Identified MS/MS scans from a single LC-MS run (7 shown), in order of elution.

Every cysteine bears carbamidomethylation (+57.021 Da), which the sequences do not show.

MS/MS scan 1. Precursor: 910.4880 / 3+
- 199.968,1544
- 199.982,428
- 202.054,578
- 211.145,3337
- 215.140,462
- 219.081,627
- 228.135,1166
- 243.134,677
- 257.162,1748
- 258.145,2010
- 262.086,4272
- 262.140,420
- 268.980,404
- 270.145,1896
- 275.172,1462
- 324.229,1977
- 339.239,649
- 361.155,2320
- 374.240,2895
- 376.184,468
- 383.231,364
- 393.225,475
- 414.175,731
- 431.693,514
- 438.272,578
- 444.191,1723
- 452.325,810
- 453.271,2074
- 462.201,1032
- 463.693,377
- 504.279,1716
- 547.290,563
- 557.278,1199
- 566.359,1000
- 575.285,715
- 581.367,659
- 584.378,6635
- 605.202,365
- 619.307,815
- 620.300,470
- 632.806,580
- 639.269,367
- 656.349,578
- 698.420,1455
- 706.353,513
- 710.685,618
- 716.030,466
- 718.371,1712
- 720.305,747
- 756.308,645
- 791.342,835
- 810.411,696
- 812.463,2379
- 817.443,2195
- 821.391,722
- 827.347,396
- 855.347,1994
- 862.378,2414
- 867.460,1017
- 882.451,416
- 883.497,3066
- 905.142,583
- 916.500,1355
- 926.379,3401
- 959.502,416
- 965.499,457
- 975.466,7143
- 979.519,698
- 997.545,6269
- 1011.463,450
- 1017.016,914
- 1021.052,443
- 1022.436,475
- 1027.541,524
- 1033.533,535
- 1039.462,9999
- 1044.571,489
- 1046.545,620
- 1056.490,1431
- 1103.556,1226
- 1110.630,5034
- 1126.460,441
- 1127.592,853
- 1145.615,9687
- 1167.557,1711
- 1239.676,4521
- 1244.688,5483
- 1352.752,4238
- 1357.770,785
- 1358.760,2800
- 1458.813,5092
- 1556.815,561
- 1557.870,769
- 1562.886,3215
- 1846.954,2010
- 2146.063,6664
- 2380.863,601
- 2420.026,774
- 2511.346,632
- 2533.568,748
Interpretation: AM(ox)GQENHAAIKPILEINANNPIVQK
Confidence: very strong
Formula: C118H197N35O37S
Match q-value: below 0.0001
Fragment annotation:
int PI 211.15
int LE-CO 215.14
b2+ 219.08
int IN 228.14
int LE 243.13
y2-H2O+ 257.16
y2-NH3+ 258.15
y2+ 275.17
int PIL 324.23
int IKP 339.24
y3+ 374.24
int HAAI 393.23
int NANN 414.18
int PIVQ 438.27
int IKPI 452.33
int PILE 453.27
b9++ 463.69
int PILEI 566.36
b11-H2O++ 575.29
y5+ 584.38
b12++ 632.81
y6+ 698.42
b7-CH4SO+ 720.31
b8-CH4SO+ 791.34
b15++ 810.41
y7+ 812.46
a8+ 827.35
b8+ 855.35
b9-CH4SO+ 862.38
y8+ 883.50
b9+ 926.38
b18++ 959.50
b10-CH4SO+ 975.47
y9+ 997.55
a10+ 1011.46
b10-NH3+ 1022.44
b10+ 1039.46
b11-CH4SO+ 1103.56
y10+ 1110.63
b11+ 1167.56
y11+ 1239.68
y12+ 1352.75
y14+ 1562.89
b17+ 1846.95
b20+ 2146.06
y23+ 2511.35

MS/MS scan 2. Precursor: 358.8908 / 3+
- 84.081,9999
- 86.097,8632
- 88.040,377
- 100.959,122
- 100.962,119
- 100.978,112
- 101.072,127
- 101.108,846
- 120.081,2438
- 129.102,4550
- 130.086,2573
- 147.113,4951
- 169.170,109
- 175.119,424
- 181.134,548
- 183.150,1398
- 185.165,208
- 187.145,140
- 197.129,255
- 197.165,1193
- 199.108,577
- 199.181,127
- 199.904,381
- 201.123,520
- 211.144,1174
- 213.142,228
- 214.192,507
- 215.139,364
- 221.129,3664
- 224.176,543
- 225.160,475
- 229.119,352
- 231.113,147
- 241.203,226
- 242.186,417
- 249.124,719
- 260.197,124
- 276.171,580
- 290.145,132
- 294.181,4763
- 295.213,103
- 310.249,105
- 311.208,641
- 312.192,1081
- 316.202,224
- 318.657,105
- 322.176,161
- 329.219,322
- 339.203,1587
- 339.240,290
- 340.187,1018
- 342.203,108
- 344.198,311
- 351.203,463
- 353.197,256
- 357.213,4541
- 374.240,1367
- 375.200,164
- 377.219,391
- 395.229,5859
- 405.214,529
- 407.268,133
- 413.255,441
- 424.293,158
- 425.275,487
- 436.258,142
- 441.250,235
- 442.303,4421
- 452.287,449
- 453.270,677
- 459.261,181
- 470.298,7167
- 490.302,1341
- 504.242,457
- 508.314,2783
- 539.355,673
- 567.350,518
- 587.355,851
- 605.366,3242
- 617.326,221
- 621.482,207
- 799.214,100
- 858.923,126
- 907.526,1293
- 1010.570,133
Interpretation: KLDIPLTFK
Confidence: very strong
Formula: C52H87N11O13
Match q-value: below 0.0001
Fragment annotation:
immonium K-NH3 84.08
immonium L/I 86.10
immonium D 88.04
a1+ 101.11
immonium F 120.08
y1-H2O+ 129.10
y1-NH3+ 130.09
y1+ 147.11
int IP-CO 183.15
int LT-CO 187.15
int LT-H2O 197.13
int LD-CO 201.12
int IP 211.14
a2+ 214.19
int LT 215.14
int TF-CO 221.13
b2-H2O+ 224.18
b2-NH3+ 225.16
int LD 229.12
int TF-H2O 231.11
b2+ 242.19
int TF 249.12
y2-H2O+ 276.17
y2+ 294.18
int PLT 312.19
a3+ 329.22
b3-H2O+ 339.20
b3-NH3+ 340.19
int LDI 342.20
b3+ 357.21
y3-H2O+ 377.22
y3+ 395.23
int IPLT 425.28
a4+ 442.30
b4-H2O+ 452.29
b4-NH3+ 453.27
int PLTF 459.26
b4+ 470.30
y4-H2O+ 490.30
y4+ 508.31
a5+ 539.36
b5+ 567.35
y5-H2O+ 587.36
y5+ 605.37

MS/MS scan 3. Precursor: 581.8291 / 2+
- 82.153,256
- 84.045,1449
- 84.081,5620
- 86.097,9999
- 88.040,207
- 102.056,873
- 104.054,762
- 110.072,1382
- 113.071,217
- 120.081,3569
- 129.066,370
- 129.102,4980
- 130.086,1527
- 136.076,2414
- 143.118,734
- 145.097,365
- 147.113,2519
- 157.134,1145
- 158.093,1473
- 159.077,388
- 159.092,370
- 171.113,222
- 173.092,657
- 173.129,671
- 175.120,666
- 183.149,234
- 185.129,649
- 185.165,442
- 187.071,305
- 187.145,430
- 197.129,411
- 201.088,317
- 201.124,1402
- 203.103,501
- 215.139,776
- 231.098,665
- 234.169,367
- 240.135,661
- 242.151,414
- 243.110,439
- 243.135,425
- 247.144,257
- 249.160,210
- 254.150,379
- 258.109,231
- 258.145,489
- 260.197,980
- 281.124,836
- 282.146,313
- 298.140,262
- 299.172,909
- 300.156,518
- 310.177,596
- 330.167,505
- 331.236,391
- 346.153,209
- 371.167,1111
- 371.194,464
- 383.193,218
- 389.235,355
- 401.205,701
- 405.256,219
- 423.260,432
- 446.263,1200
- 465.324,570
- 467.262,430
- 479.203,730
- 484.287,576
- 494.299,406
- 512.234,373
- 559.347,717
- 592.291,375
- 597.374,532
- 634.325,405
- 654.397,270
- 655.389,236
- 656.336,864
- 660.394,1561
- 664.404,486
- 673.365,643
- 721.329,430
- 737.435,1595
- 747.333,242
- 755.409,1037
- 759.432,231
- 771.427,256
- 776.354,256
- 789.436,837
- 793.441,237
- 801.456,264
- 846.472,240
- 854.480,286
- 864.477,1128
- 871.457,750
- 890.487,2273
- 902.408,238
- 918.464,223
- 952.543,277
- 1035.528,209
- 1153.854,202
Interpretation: NALAEGIALYK
Confidence: very strong
Formula: C53H87N13O16
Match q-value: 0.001
Fragment annotation:
immonium E-H2O 84.05
immonium K-NH3 84.08
immonium L/I 86.10
immonium E 102.06
y1-H2O+ 129.10
y1-NH3+ 130.09
immonium Y 136.08
y1+ 147.11
a2+ 158.09
int GIA 242.15
int AEG 258.11
b3-NH3+ 282.15
b3+ 299.17
int EGI 300.16
y2+ 310.18
int LAEG 371.19
y3+ 423.26
y4+ 494.30
y6+ 664.40
y7+ 793.44
y8-H2O+ 846.47
y8+ 864.48

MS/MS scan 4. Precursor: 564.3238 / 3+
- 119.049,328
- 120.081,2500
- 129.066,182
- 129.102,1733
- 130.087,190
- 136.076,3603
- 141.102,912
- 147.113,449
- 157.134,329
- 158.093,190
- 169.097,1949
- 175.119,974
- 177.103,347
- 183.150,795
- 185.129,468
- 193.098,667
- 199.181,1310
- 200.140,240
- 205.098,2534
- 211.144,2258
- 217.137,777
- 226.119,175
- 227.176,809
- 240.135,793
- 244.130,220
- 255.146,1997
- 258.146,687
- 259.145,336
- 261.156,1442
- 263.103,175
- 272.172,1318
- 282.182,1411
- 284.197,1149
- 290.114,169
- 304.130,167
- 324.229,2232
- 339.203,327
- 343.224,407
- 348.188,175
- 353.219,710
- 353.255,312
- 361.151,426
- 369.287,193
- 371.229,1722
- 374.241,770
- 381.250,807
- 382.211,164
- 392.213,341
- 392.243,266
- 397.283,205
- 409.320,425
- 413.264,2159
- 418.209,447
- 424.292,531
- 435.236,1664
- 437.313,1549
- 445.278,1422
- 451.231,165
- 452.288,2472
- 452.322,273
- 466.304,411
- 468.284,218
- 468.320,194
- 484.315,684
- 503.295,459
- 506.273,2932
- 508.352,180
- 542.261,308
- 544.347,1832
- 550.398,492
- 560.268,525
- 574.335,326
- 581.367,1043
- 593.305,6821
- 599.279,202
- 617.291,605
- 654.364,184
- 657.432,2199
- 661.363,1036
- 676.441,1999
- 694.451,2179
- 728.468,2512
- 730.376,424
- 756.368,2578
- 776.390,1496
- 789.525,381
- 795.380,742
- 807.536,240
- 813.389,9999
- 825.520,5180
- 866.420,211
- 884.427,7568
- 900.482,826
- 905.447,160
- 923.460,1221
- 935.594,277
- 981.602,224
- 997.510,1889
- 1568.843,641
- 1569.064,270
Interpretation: EKPLILLAGYSAYPR
Confidence: strong
Competing matches: EKLPILLAGYSAYPR (very weak)
These differ by one swap of neighbours.
Formula: C80H127N19O21
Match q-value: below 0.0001
Fragment annotation (first sequence):
int AG 129.07
immonium Y 136.08
int LA-CO 157.13
y1-NH3+ 158.09
b3-H2O++ 169.10
y1+ 175.12
int PL-CO 183.15
int LA 185.13
int LI-CO 199.18
int PL 211.14
int LI 227.18
b2-H2O+ 240.14
y2-NH3+ 255.15
b2+ 258.15
y2+ 272.17
b5-H2O++ 282.18
int PLI 324.23
y3-NH3+ 418.21
y3+ 435.24
int PLIL 437.31
int KPLI 452.32
b4+ 468.28
y4+ 506.27
int PLILL 550.40
b5+ 581.37
y5+ 593.31
b6-H2O+ 676.44
b6+ 694.45
y6+ 756.37
b7-H2O+ 789.53
y7-H2O+ 795.38
b7+ 807.54
y7+ 813.39
y8-H2O+ 866.42
y8+ 884.43
b9+ 935.59
y9+ 997.51
Likely interfering peptide: FGVPAIVAINK (2+, m/z 564.84): y1+ 147.11, b2+ 205.10, y2+ 261.16, y3+ 374.24, y4+ 445.28, y5+ 544.35, y6+ 657.43, y7+ 728.47, y8+ 825.52

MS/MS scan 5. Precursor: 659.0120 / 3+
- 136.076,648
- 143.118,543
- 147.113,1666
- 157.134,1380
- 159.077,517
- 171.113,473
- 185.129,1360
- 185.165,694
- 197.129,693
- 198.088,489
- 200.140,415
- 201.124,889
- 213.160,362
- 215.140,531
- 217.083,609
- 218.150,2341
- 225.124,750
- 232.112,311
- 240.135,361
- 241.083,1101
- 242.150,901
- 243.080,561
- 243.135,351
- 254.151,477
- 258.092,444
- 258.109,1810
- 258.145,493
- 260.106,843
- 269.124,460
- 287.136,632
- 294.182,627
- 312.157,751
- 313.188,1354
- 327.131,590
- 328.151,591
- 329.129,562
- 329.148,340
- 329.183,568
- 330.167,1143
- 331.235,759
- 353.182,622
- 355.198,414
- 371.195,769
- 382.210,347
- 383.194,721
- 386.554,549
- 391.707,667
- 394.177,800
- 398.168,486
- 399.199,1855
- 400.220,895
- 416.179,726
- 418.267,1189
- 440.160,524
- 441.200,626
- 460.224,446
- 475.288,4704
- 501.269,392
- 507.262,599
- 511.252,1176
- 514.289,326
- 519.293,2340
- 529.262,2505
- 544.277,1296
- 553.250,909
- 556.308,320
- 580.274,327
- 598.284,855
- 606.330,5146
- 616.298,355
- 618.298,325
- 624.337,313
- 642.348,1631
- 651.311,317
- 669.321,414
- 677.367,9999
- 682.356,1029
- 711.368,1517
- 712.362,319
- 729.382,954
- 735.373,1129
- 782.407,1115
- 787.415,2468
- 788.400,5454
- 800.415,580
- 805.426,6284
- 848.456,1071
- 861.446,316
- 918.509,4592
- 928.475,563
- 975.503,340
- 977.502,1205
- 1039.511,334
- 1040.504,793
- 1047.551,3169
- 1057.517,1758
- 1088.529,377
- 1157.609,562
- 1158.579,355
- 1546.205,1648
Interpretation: LAQSELSAQELQAMGSIAK
Confidence: very strong
Formula: C83H143N23O30S
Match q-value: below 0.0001
Fragment annotation:
y1+ 147.11
a2+ 157.13
int SA 159.08
b2+ 185.13
y2-H2O+ 200.14
y2-NH3+ 201.12
int EL-CO 215.14
int SE 217.08
y2+ 218.15
int EL-H2O 225.12
int GSI-H2O 240.14
int LQ 242.15
int EL 243.14
int QE 258.11
int GSI 258.15
int AMG 260.11
int AQS-H2O 269.12
int AQS 287.14
int SEL-H2O 312.16
b3+ 313.19
int AQE 329.15
int GSIA 329.18
int SEL 330.17
y3+ 331.24
int QEL-H2O 353.18
int QEL 371.20
b4-H2O+ 382.21
b4-NH3+ 383.19
b4+ 400.22
int AQSE 416.18
y4+ 418.27
y5+ 475.29
a5+ 501.27
b5-H2O+ 511.25
b5+ 529.26
y6+ 606.33
b6-H2O+ 624.34
b6+ 642.35
y7+ 677.37
b7-H2O+ 711.37
b7+ 729.38
b8-H2O+ 782.41
y8-H2O+ 787.42
y15++ 788.40
b8+ 800.42
y8+ 805.43
y9+ 918.51
b9+ 928.48
b10-H2O+ 1039.51
y10+ 1047.55
b10+ 1057.52
y11-H2O+ 1157.61
y11-NH3+ 1158.58
Likely interfering peptide: VLQELDLLCSK (2+, m/z 659.36): b2+ 213.16, y3+ 394.18, y4+ 507.26, y6+ 735.37, y7+ 848.46, y8+ 977.50

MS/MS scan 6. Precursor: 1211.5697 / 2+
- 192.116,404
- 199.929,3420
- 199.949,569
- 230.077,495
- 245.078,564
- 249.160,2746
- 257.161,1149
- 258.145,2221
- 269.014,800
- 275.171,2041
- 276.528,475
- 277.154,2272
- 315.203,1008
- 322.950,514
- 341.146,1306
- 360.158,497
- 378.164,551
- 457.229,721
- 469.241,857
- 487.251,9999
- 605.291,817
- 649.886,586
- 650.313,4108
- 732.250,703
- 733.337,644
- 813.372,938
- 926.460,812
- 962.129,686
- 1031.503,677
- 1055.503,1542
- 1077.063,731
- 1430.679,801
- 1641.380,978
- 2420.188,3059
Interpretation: LYVDNDGQYWLELYYPDQK
Confidence: strong
Formula: C114H156N24O35
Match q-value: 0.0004
Fragment annotation:
int DN 230.08
a2+ 249.16
y2-H2O+ 257.16
y2-NH3+ 258.15
y2+ 275.17
b2+ 277.15
int PDQ 341.15
int YVD 378.16
y4-H2O+ 469.24
y4+ 487.25
b5+ 605.29
y5+ 650.31
y6+ 813.37
y7+ 926.46
y8+ 1055.50

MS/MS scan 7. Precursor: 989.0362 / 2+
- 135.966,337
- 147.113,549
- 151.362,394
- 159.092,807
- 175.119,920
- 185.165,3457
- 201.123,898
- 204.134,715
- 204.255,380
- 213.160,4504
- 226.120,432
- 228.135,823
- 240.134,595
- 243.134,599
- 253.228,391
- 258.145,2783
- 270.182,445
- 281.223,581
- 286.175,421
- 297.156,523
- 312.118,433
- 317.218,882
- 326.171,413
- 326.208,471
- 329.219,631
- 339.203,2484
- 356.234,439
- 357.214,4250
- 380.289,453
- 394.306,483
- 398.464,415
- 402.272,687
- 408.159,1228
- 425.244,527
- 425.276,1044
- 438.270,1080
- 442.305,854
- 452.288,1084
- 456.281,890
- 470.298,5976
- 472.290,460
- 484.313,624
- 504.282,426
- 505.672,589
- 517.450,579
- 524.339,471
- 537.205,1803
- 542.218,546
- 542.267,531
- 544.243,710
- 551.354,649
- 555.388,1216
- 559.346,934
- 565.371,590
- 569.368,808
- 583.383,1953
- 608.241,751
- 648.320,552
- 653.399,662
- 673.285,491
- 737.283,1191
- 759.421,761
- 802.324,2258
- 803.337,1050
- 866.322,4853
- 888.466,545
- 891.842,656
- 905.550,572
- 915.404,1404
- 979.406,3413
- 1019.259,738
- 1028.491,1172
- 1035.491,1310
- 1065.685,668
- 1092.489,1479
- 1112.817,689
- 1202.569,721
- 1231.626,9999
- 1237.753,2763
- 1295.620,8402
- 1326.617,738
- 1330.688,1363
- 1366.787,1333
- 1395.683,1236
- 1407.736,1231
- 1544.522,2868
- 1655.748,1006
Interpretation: VILSGLVPYM(ox)EAEEILGK
Confidence: very strong
Formula: C90H149N19O28S
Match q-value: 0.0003
Fragment annotation:
y1+ 147.11
a2+ 185.17
y2+ 204.13
b2+ 213.16
int LSG-H2O 240.13
int LSG 258.15
int GLV 270.18
y3+ 317.22
int SGLV 357.21
int PYM(ox) 408.16
a5+ 442.31
b5-H2O+ 452.29
b5+ 470.30
int PYM(ox)E 537.21
a6+ 555.39
y5+ 559.35
b6-H2O+ 565.37
b6+ 583.38
int PYM(ox)EA 608.24
int PYM(ox)EAE 737.28
y7+ 759.42
y8+ 888.47
y11-CH4SO+ 1231.63
y11+ 1295.62
y12-CH4SO+ 1330.69

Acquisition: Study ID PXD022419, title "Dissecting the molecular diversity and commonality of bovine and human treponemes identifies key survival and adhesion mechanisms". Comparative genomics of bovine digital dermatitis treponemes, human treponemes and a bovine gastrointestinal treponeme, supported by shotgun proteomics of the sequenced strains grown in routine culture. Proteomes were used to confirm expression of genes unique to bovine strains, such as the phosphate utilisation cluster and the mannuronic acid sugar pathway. The sample: organism: Treponema phagedenis; material: cell pellet. Proteolysis: trypsin. Measurements were performed with Q Exactive as the instrument.